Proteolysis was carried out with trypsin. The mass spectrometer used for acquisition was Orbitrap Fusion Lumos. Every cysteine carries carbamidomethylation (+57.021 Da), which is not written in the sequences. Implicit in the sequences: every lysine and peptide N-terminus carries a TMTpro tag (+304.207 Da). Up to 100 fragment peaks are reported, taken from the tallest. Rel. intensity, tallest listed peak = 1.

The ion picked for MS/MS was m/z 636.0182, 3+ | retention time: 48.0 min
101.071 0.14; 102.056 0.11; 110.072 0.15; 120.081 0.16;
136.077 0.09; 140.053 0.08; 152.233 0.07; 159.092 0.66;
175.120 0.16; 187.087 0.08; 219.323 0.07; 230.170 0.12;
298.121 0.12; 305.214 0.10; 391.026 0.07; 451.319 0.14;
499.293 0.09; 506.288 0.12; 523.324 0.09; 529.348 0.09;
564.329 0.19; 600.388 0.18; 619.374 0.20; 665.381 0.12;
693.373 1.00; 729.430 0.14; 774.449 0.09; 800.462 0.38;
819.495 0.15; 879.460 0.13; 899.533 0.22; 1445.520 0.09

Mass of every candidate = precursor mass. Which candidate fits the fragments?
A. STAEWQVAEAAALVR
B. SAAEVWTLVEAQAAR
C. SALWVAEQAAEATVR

Chosen: A (STAEWQVAEAAALVR).

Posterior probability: 0.99
Ion assignments: 101.071 (imm(Q)), 102.056 (imm(E)), 159.092 (imm(W)), 175.120 (y1), 305.214 (cleaved tag), 529.348 (y5), 564.329 (b3), 600.388 (y6), 665.381 (a4), 693.373 (b4), 729.430 (y7), 800.462 (y8), 879.460 (b5), 899.533 (y9)